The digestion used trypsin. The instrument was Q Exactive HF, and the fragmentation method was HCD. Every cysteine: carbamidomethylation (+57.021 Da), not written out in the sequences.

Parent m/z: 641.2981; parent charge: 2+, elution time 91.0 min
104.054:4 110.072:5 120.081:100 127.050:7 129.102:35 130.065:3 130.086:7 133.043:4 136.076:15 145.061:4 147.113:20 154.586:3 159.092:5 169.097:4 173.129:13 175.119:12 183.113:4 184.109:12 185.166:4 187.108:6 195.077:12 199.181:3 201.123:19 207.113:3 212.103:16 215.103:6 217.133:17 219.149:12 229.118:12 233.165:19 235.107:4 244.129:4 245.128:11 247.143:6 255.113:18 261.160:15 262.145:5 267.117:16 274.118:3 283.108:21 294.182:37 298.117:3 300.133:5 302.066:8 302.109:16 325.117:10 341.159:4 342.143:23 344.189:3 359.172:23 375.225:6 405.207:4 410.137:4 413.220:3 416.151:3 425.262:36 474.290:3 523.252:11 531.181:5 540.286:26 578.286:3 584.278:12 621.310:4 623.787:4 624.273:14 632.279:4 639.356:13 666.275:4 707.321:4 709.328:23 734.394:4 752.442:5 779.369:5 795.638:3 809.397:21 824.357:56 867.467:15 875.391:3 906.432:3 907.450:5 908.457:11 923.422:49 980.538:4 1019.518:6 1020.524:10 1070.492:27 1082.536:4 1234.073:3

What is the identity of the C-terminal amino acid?
The residue is lysine (K).

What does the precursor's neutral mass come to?
By the relation M = (m/z − 1.00728) × 2, M is 1280.582 Da.

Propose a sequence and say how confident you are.
NPFVDWNDFK
Probability correct: 99%

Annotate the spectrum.
imm. F 120.081
y1-H2O 129.102
y1-NH3 130.086
y1 147.113
imm. W 159.092
a2 184.109
internal VD-CO 187.108
b2-NH3 195.077
b2 212.103
internal VD 215.103
internal PF-CO 217.133
internal FV-CO 219.149
internal PF 245.128
internal FV 247.143
y2 294.182
b3-H2O 341.159
b3-NH3 342.143
b3 359.172
y4 523.252
internal DWND 531.181
y9++ 584.278
y5 709.328
y6 824.357
y7 923.422
y8 1070.492

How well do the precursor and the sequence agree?
The theoretical value, m/z 641.2986, yields a relative error of -0.7 ppm.

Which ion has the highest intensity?
Peak m/z 120.081 -> imm. F: the immonium ion of phenylalanine.

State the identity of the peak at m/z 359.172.
m/z 359.172 is identified as b3, representing the first 3 residues (NPF), charge 1+.

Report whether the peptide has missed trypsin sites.
It has none.